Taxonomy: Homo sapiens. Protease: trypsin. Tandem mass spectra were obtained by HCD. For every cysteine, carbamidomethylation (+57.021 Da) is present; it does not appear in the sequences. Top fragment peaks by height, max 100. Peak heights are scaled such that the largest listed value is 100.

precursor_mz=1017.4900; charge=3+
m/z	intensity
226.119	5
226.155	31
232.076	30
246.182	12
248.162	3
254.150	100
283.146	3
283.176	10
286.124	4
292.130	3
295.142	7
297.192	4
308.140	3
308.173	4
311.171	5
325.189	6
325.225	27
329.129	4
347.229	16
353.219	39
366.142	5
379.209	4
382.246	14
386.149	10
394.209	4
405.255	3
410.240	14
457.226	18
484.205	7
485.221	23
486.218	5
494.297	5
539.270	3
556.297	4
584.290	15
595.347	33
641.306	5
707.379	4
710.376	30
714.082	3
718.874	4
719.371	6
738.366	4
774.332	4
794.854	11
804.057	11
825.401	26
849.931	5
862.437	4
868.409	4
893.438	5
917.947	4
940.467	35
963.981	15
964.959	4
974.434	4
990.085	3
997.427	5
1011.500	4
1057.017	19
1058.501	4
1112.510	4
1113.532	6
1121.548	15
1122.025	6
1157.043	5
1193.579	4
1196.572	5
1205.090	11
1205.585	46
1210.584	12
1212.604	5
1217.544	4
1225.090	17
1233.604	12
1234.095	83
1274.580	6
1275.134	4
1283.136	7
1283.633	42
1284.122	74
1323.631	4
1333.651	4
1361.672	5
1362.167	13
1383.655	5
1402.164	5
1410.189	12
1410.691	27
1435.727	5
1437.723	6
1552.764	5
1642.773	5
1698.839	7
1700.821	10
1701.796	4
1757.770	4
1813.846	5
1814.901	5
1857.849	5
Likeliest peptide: CAPGVVGPAEADIDFDIIRNDN[Deamidated]DTFTVK - 0.99
Modifications: deamidation on N22
Chemical formula: C132H204N34O47S
Error: +4.7 ppm
Share of listed intensity explained: 66%
Measured neutral mass: 3049.448 Da
Peak identities: 226.119: internal-APG | 232.076: b2 | 246.182: y2 | 254.150: internal-PGV | 325.189: internal-APGV | 329.129: b3 | 347.229: y3 | 353.219: internal-PGVV | 386.149: b4 | 410.240: internal-PGVVG | 457.226: a5 | 484.205: internal-PAEAD | 485.221: b5 | 494.297: y4 | 556.297: a6 | 584.290: b6 | 595.347: y5 | 641.306: b7 | 710.376: y6 | 718.874: y12^2+ | 719.371: y12^2+ iso1 | 738.366: b8 | 825.401: y7 | 849.931: y14^2+ | 940.467: y26^3+ | 963.981: y16^2+ | 1011.500: precursor-H2O^3+ | 1057.017: y18^2+ | 1112.510: y19-H2O^2+ | 1113.532: b21^2+ | 1121.548: y19^2+ | 1157.043: y20^2+ | 1196.572: y21-H2O^2+ | 1205.585: y21^2+ | 1210.584: y10 | 1225.090: y22-H2O^2+ | 1234.095: y22^2+ | 1283.633: y23^2+ | 1323.631: y11 | 1361.672: y25^2+ | 1362.167: y25^2+ iso1 | 1410.189: y26^2+ | 1410.691: y26^2+ iso1 | 1698.839: y14 | 1813.846: y15